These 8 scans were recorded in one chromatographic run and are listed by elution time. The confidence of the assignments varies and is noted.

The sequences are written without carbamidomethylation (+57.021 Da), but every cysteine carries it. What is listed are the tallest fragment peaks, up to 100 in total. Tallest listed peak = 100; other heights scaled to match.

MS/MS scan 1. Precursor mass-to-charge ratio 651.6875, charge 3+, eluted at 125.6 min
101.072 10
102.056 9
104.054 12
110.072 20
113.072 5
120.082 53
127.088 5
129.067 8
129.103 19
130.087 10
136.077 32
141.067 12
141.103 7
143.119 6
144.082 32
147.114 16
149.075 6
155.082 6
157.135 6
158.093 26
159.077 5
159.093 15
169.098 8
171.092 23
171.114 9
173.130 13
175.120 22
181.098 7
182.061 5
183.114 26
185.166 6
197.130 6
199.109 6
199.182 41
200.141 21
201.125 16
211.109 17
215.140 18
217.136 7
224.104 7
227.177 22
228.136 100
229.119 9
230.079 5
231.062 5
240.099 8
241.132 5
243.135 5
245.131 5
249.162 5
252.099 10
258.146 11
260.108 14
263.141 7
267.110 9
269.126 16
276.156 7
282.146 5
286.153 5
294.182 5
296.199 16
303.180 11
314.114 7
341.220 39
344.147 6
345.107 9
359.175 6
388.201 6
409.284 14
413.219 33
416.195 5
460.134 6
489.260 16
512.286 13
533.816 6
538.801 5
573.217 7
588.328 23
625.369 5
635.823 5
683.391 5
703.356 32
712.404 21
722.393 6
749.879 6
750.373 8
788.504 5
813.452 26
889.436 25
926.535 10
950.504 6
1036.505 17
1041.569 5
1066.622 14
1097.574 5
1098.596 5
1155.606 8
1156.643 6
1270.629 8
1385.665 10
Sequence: LNLILDDGGDLTSLVHEK via the M+1 peak [0.99]
Share of listed intensity explained: 34%; Protein: Adenosylhomocysteinase (SAH1, P83783); Observed mass: 1952.041 Da (M+1 peak)
What each peak is: 102.056 = imm E, 110.072 = imm H, 129.103 = y1-H2O, 130.087 = y1-NH3, 147.114 = y1, 200.141 = a2, 211.109 = b2-NH3, 228.136 = b2, 230.079 = internal DGG, 258.146 = y2-H2O, 276.156 = y2, 341.220 = b3, 344.147 = internal LDD, 345.107 = internal DDGG, 413.219 = y3, 512.286 = y4, 625.369 = y5, 635.823 = y12++, 712.404 = y6, 749.879 = y14++, 813.452 = y7, 926.535 = y8, 1041.569 = y9, 1098.596 = y10, 1155.606 = y11, 1270.629 = y12, 1385.665 = y13

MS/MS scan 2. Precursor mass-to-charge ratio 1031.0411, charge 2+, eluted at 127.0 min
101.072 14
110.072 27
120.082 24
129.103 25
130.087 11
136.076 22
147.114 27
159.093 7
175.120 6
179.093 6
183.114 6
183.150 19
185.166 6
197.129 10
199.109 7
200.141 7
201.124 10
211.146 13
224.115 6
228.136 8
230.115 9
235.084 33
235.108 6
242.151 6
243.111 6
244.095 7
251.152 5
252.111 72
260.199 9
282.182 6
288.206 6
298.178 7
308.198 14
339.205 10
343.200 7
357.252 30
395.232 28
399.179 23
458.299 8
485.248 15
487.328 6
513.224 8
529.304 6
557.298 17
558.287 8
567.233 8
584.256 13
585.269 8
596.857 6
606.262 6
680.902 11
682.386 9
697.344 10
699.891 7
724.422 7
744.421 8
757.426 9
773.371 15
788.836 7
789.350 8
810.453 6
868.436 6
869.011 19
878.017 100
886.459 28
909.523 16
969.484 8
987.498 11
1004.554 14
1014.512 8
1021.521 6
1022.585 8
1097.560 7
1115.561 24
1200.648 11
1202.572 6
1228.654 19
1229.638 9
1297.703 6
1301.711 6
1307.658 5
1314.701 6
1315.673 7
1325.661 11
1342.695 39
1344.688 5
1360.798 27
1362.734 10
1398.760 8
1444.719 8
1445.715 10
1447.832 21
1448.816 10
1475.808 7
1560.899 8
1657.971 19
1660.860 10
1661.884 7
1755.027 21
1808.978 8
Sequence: NHFNALYDNLLEQNLLK via the M+2 peak [0.98]
Share of listed intensity explained: 29%; Protein: Proteasome regulatory particle lid subunit (RPN6, A0A1D8PLW8); Observed mass: 2060.068 Da (M+2 peak)
What each peak is: 101.072 = imm Q, 110.072 = imm H, 120.082 = imm F, 129.103 = y1-H2O, 130.087 = y1-NH3, 136.076 = imm Y, 147.114 = y1, 224.115 = a2, 235.084 = b2-NH3, 252.111 = b2, 260.199 = y2, 399.179 = b3, 487.328 = y4, 513.224 = b4, 567.233 = b5-NH3, 584.256 = b5, 697.344 = b6, 744.421 = y6, 1021.521 = parent-NH3++, 1202.572 = b10, 1362.734 = y11, 1475.808 = y12

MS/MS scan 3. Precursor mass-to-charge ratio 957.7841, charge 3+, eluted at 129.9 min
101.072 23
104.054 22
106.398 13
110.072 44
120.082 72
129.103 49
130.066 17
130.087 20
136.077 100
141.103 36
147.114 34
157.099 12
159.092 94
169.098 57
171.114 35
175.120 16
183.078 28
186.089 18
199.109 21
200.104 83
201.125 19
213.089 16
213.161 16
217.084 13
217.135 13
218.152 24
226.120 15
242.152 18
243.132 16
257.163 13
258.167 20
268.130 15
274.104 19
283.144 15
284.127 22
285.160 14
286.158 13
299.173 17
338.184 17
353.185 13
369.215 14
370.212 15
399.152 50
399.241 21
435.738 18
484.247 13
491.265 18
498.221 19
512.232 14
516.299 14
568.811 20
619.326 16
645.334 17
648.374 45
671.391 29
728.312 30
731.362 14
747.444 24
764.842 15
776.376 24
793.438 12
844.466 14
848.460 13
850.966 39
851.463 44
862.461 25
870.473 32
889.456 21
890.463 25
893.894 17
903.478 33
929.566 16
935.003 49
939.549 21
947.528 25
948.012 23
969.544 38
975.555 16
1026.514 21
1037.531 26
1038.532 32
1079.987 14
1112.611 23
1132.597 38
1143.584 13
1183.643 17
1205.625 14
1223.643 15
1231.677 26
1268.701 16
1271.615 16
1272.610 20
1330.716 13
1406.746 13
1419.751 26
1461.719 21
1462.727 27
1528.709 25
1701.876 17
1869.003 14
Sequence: AQIGVGSVWWSGNPCNMHLMELNNR via the M+1 peak [0.99]
Share of listed intensity explained: 24%; Protein: dihydroxy-acid dehydratase (ILV3, Q5AJY2); Observed mass: 2870.330 Da (M+1 peak)
What each peak is: 101.072 = imm Q, 104.054 = imm M, 110.072 = imm H, 159.092 = imm W, 175.120 = y1, 183.078 = b2-NH3, 200.104 = b2, 299.173 = internal QIG, 353.185 = b4-NH3, 370.212 = b4, 516.299 = y4, 645.334 = y5, 764.842 = y12++, 776.376 = y6, 889.456 = y7, 890.463 = y7 isotope, 893.894 = y15++, 1026.514 = y8, 1079.987 = y17++, 1271.615 = y10, 1272.610 = y10 isotope, 1528.709 = y12

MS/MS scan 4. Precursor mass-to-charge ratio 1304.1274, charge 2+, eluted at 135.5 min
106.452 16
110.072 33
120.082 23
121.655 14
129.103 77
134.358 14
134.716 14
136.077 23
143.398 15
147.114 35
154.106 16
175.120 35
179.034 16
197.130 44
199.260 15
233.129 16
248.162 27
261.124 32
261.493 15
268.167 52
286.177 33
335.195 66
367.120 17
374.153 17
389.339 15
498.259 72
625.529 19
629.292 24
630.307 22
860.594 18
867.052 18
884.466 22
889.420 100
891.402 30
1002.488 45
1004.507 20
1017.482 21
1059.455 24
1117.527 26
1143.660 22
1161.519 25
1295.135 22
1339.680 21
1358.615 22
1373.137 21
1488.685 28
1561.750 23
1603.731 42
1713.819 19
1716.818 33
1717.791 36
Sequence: LTALFDSCHSGSVLDLPYMYSTK via the M+2 peak [0.90]
Share of listed intensity explained: 55%; Protein: Metacaspase-1 (MCA1, Q5ANA8); Observed mass: 2606.240 Da (M+2 peak)
What each peak is: 110.072 = imm H, 120.082 = imm F, 129.103 = y1-H2O, 136.077 = imm Y, 147.114 = y1, 197.130 = b2-H2O, 233.129 = internal PY-CO, 248.162 = y2, 261.124 = internal PY, 268.167 = b3-H2O, 286.177 = b3, 335.195 = y3, 498.259 = y4, 629.292 = y5, 889.420 = y7, 1002.488 = y8, 1117.527 = y9, 1603.731 = b15, 1716.818 = b16

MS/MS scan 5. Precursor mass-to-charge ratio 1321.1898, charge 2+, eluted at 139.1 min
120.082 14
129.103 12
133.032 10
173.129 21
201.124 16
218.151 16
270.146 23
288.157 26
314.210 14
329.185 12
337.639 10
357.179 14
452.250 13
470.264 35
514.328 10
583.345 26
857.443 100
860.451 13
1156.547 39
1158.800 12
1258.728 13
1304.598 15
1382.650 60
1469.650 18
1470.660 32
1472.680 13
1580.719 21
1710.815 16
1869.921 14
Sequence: SSLISLQSLLQSPEPSDPQDAEVAK via the M+2 peak [0.90]
Share of listed intensity explained: 73%; Protein: Ubiquitin-conjugating enzyme E2 1 (CAALFM_C604280WA, A0A1D8PQD4); Observed mass: 2640.365 Da (M+2 peak)
What each peak is: 129.103 = y1-H2O, 201.124 = y2-NH3, 218.151 = y2, 270.146 = b3-H2O, 288.157 = b3, 314.210 = internal SLI, 329.185 = internal SLQ, 470.264 = b5-H2O, 583.345 = b6-H2O, 857.443 = y8, 1156.547 = y11, 1382.650 = y13, 1469.650 = y14, 1470.660 = y14 isotope, 1580.719 = y15-NH3, 1710.815 = y16

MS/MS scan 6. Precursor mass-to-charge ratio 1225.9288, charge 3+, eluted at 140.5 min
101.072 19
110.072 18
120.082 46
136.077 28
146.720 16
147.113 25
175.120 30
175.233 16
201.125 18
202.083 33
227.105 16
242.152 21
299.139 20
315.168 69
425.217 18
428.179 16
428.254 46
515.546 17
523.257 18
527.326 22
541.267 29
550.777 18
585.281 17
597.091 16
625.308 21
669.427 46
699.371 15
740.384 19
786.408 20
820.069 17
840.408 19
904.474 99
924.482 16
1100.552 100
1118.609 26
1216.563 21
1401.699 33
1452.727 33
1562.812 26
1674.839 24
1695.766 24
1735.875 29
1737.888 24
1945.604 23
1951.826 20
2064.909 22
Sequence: NSLLVAPMPTASTSQILGNN[Deamidated]ECFEPYTSNIYSR [0.45]; or NSLLVAPMPTASTSQILGN[Deamidated]NECFEPYTSNIYSR [0.35]; or NSLLVAPMPTASTSQILGNNECFEPYTSNIYSR via the M+1 peak [0.05]
Protein: Ribonucleoside-diphosphate reductase (RNR1, Q5A0N3); Observed mass: 3674.765 Da
What each peak is, taking the likeliest candidate: 101.072 = imm Q, 120.082 = imm F, 136.077 = imm Y, 175.120 = y1, 202.083 = b2, 315.168 = b3, 425.217 = y3, 428.254 = b4, 527.326 = b5, 550.777 = y9++, 1100.552 = y9, 1951.826 = y16, 2064.909 = y17

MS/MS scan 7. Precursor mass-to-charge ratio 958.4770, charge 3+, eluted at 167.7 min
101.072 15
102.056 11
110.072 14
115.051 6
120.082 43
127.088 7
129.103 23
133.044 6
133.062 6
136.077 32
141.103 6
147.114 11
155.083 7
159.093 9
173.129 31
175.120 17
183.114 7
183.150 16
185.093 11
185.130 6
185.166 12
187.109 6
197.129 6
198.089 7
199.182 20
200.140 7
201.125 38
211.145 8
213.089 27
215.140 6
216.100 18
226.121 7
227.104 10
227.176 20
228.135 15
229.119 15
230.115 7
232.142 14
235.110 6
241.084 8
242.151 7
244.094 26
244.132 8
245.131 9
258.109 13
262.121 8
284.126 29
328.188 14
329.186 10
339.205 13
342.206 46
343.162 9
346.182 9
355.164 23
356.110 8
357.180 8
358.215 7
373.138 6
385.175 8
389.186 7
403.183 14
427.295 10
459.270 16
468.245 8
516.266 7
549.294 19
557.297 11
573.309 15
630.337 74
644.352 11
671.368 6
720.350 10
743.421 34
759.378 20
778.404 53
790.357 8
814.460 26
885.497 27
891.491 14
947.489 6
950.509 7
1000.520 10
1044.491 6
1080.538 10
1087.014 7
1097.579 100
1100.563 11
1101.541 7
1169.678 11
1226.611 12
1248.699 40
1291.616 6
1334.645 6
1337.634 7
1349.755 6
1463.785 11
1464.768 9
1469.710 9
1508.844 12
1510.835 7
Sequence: SLSDLGFNLEDVLDQEPDAALGNGGLGR via the M+1 peak [0.98]
Share of listed intensity explained: 47%; Protein: Alpha-1,4 glucan phosphorylase (GPH1, A0A1D8PQQ3); Observed mass: 2872.409 Da (M+1 peak)
What each peak is: 101.072 = imm Q, 102.056 = imm E, 120.082 = imm F, 173.129 = a2, 175.120 = y1, 183.114 = b2-H2O, 201.125 = b2, 228.135 = internal GGL, 232.142 = y2, 242.151 = internal ALG, 258.109 = internal DAA, 284.126 = internal PDA, 328.188 = internal DVL, 355.164 = internal QEP, 357.180 = internal NLE, 373.138 = internal DQE, 385.175 = b4-H2O, 403.183 = b4, 459.270 = y5, 468.245 = internal PDAAL, 516.266 = b5, 549.294 = y12++, 573.309 = y6, 630.337 = y7, 720.350 = b7, 743.421 = y8, 814.460 = y9, 885.497 = y10, 947.489 = b9, 1000.520 = y11, 1080.538 = y12-NH3, 1097.579 = y12, 1226.611 = y13, 1337.634 = y14-NH3, 1469.710 = y15

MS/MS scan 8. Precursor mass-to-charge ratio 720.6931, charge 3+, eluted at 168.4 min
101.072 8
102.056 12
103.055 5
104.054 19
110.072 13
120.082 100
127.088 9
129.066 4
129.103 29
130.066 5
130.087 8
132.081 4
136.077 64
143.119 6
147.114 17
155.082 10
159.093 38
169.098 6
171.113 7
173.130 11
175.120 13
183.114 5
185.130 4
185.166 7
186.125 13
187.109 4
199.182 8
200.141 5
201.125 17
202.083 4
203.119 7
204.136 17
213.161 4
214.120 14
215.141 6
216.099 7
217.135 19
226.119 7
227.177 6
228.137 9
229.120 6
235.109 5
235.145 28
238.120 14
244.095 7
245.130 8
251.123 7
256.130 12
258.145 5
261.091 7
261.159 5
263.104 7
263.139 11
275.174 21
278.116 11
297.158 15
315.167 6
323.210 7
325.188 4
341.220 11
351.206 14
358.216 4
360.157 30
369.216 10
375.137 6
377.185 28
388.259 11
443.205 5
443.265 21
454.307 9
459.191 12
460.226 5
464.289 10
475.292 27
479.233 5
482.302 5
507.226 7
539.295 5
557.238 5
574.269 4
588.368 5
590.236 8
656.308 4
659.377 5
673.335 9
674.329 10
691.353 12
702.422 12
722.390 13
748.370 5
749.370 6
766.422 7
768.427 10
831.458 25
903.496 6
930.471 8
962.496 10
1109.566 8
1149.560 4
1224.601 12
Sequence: VYNVTNPFDFMENISLAGK via the M+1 peak [0.99]
Share of listed intensity explained: 62%; Protein: Ribonucleotide-diphosphate reductase subunit (RNR21, Q5A0L0); Observed mass: 2159.057 Da (M+1 peak)
What each peak is: 101.072 = internal AG-CO, 102.056 = imm E, 104.054 = imm M, 120.082 = imm F, 129.066 = internal AG, 129.103 = y1-H2O, 130.087 = y1-NH3, 136.077 = imm Y, 147.114 = y1, 173.130 = internal VT-CO, 183.114 = internal VT-H2O, 185.130 = internal LA, 186.125 = y2-H2O, 187.109 = y2-NH3, 200.141 = internal NI-CO, 201.125 = internal VT, 204.136 = y2, 214.120 = internal NV, 216.099 = internal TN, 228.137 = internal NI, 235.109 = internal FD-CO, 235.145 = a2, 244.095 = internal EN, 245.130 = b2-H2O, 258.145 = y3-NH3, 261.091 = internal ME, 263.104 = internal FD, 263.139 = b2, 275.174 = y3, 278.116 = internal YN, 297.158 = internal NVT-H2O, 315.167 = internal NVT, 360.157 = b3-NH3, 375.137 = internal MEN, 377.185 = b3, 388.259 = y4, 460.226 = internal TNPF, 475.292 = y5, 507.226 = internal PFDF, 588.368 = y6, 673.335 = b6-H2O, 674.329 = b6-NH3, 691.353 = b6, 702.422 = y7, 831.458 = y8, 962.496 = y9, 1109.566 = y10, 1224.601 = y11

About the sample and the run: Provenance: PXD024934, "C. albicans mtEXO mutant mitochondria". Organism: Candida albicans. Sample conditions: material: isolated mitochondria; extract: FASP trypsin digest. Peptides were produced with trypsin as the protease. Acquisition details: instrument LTQ Orbitrap Elite, fragmentation HCD.